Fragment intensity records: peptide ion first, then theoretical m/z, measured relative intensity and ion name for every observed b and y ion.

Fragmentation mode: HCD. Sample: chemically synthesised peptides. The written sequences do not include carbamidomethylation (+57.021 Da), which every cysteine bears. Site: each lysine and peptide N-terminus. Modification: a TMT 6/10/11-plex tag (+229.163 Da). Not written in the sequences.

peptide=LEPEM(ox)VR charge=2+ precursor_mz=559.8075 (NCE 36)
```text
175.119   0.730 y1
274.187   0.080 y2
343.254   0.320 b1
421.223   0.050 y3
472.297   1.000 b2
569.350   0.020 b3
647.318   0.160 y5
698.392   0.710 b4
776.361   0.080 y6
845.428   0.190 b5
944.496   0.070 b6
```

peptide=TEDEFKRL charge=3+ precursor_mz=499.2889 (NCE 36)
```text
132.102   0.020 y1
288.203   0.020 y2
331.218   0.070 b1
396.768   0.210 y4^2+
460.260   0.190 b2
461.290   0.720 y5^2+
518.803   0.140 y6^2+
575.287   1.000 b3
583.324   0.080 y7^2+
604.832   0.320 b6^2+
704.330   0.400 b4
851.398   0.050 b5
```

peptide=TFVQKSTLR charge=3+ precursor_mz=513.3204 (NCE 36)
```text
175.119   1.000 y1
288.203   0.070 y2
331.218   0.160 b1
389.251   0.030 y3
417.274   0.050 y5^2+
476.283   0.100 y4
478.286   0.340 b2
481.303   0.080 y6^2+
530.837   0.120 y7^2+
531.839   0.340 b5^2+
575.355   0.250 b6^2+
577.355   0.200 b3
604.372   0.400 y8^2+
625.879   0.630 b7^2+
682.421   0.500 b8^2+
705.413   0.130 b4
833.541   0.030 y5
961.599   0.030 y6
1060.668   0.030 y7
```

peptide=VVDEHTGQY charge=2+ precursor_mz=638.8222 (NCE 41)
```text
182.081   0.030 y1
310.140   0.010 y2
329.239   0.170 b1
405.221   0.210 b5^2+
425.172   0.010 y7^2+
428.307   0.110 b2
455.745   0.100 b6^2+
484.256   0.080 b7^2+
543.334   0.960 b3
548.285   0.020 b8^2+
605.268   0.010 y5
672.377   1.000 b4
809.435   0.060 b5
```

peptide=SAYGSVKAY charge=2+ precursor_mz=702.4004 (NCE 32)
```text
317.202   0.530 b1
388.239   0.710 b2
551.303   0.590 b3
576.345   1.000 b7^2+
608.324   0.280 b4
610.376   0.420 y3
611.863   0.500 b8^2+
695.356   0.350 b5
709.445   0.370 y4
794.425   0.530 b6
853.498   0.780 y6
1016.561   0.680 y7
1087.599   0.490 y8
```

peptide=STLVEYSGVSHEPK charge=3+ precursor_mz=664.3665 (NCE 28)
```text
317.202   0.020 b1
370.219   0.190 y4^2+
376.276   0.050 y1
413.735   0.220 y5^2+
418.250   0.010 b2
463.269   0.030 y6^2+
473.328   1.000 y2
491.780   0.040 y7^2+
531.334   0.050 b3
535.296   0.040 y8^2+
602.371   0.210 y3
616.827   0.060 y9^2+
630.402   0.070 b4
695.364   0.150 b11^2+
739.430   0.110 y4
759.445   0.170 b5
759.885   0.570 b12^2+
826.462   0.110 y5
922.508   0.050 b6
982.552   0.020 y7
1009.540   0.040 b7
1066.562   0.090 b8
1165.630   0.090 b9
1252.662   0.100 b10
```

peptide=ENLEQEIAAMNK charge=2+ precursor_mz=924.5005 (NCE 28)
```text
359.213   0.350 b1
376.276   1.000 y1
473.256   0.310 b2
490.319   0.350 y2
586.340   0.260 b3
621.359   0.320 y3
692.396   0.410 y4
715.382   0.420 b4
763.433   0.550 y5
843.441   0.300 b5
876.517   0.260 y6
972.484   0.660 b6
1005.560   0.240 y7
1085.568   0.410 b7
1133.619   0.180 y8
1156.605   0.350 b8
1227.642   0.250 b9
1262.661   0.140 y9
1358.682   0.110 b10
1375.745   0.080 y10
1472.725   0.170 b11
1489.788   0.100 y11
```

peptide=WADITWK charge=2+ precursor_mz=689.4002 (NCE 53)
```text
376.276   0.370 y1
416.250   0.410 b1
487.287   0.180 b2
562.355   0.150 y2
602.314   1.000 b3
663.403   0.050 y3
715.398   0.040 b4
776.487   0.020 y4
816.445   0.020 b5
```